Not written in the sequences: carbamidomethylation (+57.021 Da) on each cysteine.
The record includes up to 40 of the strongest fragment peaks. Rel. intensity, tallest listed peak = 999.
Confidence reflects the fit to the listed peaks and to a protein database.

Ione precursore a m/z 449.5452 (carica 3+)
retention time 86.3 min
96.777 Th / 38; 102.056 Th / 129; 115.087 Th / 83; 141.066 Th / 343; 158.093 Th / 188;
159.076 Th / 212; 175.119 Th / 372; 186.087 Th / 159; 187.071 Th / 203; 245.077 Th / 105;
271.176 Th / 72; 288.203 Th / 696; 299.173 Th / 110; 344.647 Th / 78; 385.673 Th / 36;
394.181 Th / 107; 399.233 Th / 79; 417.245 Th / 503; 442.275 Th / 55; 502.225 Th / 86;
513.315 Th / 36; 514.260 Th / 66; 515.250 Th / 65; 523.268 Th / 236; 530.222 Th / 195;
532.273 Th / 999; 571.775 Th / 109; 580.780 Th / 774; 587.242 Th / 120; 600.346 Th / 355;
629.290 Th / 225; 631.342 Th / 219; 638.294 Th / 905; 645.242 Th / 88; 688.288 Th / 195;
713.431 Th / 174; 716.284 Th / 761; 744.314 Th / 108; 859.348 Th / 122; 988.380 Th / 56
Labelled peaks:
* 102.06 = imm(E)
* 158.09 = y1-NH3
* 159.08 = a2
* 175.12 = y1
* 187.07 = b2
* 245.08 = internal DQ[Deamidated]
* 271.18 = y2-NH3
* 288.20 = y2
* 399.23 = y3-H2O
* 417.25 = y3
* 514.26 = y4-H2O
* 515.25 = y4-NH3
* 523.27 = y8++
* 530.22 = internal DREE
* 532.27 = y4
* 571.78 = y9-H2O++
* 580.78 = y9++
* 587.24 = b5
* 629.29 = y10-H2O++
* 631.34 = y5
* 638.29 = y10++
* 688.29 = a6
* 716.28 = b6
First choice: ADDREEVDQ[Deamidated]LR (99%)
Modified residues: deamidation on Q9; Elemental formula: C53H87N17O24; Mass error: +2.1 ppm; Share of listed intensity explained: 78%; Bond coverage: 9 of 10; Order not shown by the fragments: R4-E5

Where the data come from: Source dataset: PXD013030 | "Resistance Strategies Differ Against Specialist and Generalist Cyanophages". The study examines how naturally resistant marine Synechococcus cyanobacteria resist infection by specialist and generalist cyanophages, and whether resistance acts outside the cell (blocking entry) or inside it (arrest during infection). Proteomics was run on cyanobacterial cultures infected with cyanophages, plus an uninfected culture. The sample: organism: Synechococcus; treatment: cyanophage infection. Protein digestion was performed with trypsin. Mass spectrometer: Q Exactive. Fragmentation method: HCD.